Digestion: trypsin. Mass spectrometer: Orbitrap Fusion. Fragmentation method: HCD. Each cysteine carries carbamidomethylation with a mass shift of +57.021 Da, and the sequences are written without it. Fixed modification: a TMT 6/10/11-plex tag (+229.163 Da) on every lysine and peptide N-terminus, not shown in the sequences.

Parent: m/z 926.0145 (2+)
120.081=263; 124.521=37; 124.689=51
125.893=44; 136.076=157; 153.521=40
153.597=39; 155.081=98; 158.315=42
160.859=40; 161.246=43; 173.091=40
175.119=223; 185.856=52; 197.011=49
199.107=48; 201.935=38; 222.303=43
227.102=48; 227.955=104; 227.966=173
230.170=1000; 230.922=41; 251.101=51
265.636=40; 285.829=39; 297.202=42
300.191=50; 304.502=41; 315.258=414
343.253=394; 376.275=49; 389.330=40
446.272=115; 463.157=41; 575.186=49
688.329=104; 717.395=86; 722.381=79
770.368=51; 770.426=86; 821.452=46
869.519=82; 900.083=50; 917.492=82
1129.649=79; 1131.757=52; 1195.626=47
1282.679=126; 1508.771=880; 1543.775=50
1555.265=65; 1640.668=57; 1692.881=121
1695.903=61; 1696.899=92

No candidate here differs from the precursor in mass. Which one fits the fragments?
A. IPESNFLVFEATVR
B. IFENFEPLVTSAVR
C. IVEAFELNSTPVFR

A, that is, IPESNFLVFEATVR. b and y ions that find a matching peak: 10 for A, 3 for B and 3 for C.

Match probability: 99%
Ions assigned: 175.119 -> y(1) +R; 446.272 -> y(4) +ATV; 722.381 -> y(6) +FE; 821.452 -> y(7) +V; 1282.679 -> y(11); 1508.771 -> y(13) +PE; 343.253 -> b(1) +I; 770.426 -> b(5); 917.492 -> b(6) +F; 1129.649 -> b(8) +LV; 315.258 -> a(1); 155.081 -> internal-AT-H2O; 173.091 -> internal-AT; 199.107 -> internal-PE-CO; 227.102 -> internal-PE; 688.329 -> internal-PESNFL; 120.081 -> immonium F; 230.170 -> cleaved tag